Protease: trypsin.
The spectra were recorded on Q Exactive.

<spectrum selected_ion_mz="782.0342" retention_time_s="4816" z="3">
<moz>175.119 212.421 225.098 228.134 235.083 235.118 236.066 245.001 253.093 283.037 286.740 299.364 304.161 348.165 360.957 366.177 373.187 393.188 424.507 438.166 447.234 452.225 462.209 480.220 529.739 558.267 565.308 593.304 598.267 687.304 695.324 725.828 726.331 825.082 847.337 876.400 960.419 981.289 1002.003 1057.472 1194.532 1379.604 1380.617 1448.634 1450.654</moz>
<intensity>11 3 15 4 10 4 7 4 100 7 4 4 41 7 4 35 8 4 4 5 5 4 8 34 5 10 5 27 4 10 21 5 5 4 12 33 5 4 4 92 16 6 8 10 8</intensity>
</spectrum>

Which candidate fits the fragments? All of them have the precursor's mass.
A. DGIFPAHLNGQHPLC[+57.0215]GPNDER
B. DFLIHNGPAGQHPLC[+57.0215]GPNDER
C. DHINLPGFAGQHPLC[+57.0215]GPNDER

Best fit: C

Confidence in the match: confident
Assignments: 175.119 = y1, 225.098 = a2, 228.134 = int IN, 235.083 = b2-H2O, 235.118 = int HP, 253.093 = b2, 304.161 = y2, 348.165 = b3-H2O, 366.177 = b3, 373.187 = int PGFA, 452.225 = a4, 462.209 = b4-H2O, 480.220 = b4, 558.267 = int PGFAGQ, 565.308 = a5, 593.304 = b5, 687.304 = y6, 725.828 = y13^2, 726.331 = y13^2 13C, 847.337 = y7, 876.400 = y16^2, 960.419 = y8, 1057.472 = y9, 1194.532 = y10, 1379.604 = y12, 1380.617 = y12 13C, 1450.654 = y13